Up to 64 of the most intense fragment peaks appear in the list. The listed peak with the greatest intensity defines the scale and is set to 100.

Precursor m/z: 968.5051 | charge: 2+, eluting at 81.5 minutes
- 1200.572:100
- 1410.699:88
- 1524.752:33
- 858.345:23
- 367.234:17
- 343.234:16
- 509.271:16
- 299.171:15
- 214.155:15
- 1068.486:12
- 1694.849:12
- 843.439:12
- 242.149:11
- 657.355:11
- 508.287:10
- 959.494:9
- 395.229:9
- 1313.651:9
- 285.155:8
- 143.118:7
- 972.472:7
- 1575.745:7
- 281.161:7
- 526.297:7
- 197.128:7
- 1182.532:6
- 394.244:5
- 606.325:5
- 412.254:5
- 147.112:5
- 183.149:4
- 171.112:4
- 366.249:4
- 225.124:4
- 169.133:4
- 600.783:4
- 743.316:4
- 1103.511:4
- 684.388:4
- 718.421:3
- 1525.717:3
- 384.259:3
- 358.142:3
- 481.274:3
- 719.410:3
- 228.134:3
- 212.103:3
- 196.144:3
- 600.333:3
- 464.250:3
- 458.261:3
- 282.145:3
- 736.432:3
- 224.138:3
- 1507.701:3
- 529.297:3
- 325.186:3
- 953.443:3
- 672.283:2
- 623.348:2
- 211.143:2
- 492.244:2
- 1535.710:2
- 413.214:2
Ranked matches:
- QIGINPLPMEWGAADPVK, 99%
Modified residues: none; Formula: C88H138N22O25S; Calculated monoisotopic mass: 1934.9924 Da; Precursor error: +1.7 ppm; Backbone bonds with an ion: 15 of 17; From protein: GTP cyclohydrolase II (SMACR_07018, A0A8S8ZCW7); Organism: Sordaria macrospora; Neutral mass: 1934.996 Da; Residues whose order the peaks leave open: Q1-I2, P16-V17
Peak labels:
* 147.112 = y1
* 343.234 = y3
* 458.261 = y4
* 529.297 = y5
* 600.333 = y6
* 657.355 = y7
* 843.439 = y8
* 972.472 = y9
* 1103.511 = y10
* 1200.572 = y11
* 600.783 = y11(2+)
* 1313.651 = y12
* 1410.699 = y13
* 1524.752 = y14
* 1694.849 = y16
* 242.149 = b2
* 299.171 = b3
* 412.254 = b4
* 526.297 = b5
* 623.348 = b6
* 736.432 = b7
* 1507.701 = y14-NH3
* 224.138 = b2-H2O
* 225.124 = b2-NH3
* 281.161 = b3-H2O
* 282.145 = b3-NH3
* 394.244 = b4-H2O
* 395.229 = b4-NH3
* 508.287 = b5-H2O
* 509.271 = b5-NH3
* 606.325 = b6-NH3
* 718.421 = b7-H2O
* 719.410 = b7-NH3
* 1575.745 = b15-H2O
* 214.155 = a2
* 384.259 = a4
* 959.494 = precursor-H2O(2+)
* 143.118 = internal IG-CO
* 169.133 = internal PV-CO
* 171.112 = internal IG
* 183.149 = internal PL-CO
* 197.128 = internal PV
* 211.143 = internal PL
* 212.103 = internal NP
* 228.134 = internal IN
* 285.155 = internal GIN
* 325.186 = internal INP
* 358.142 = internal PME
* 672.283 = internal PMEWGA

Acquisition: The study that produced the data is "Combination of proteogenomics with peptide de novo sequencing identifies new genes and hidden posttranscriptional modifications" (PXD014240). The sample is from Sordaria macrospora. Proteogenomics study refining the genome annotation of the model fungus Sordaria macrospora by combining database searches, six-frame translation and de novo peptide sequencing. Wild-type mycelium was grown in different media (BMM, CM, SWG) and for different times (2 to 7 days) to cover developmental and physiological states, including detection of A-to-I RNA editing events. Enzyme used for proteolysis: trypsin.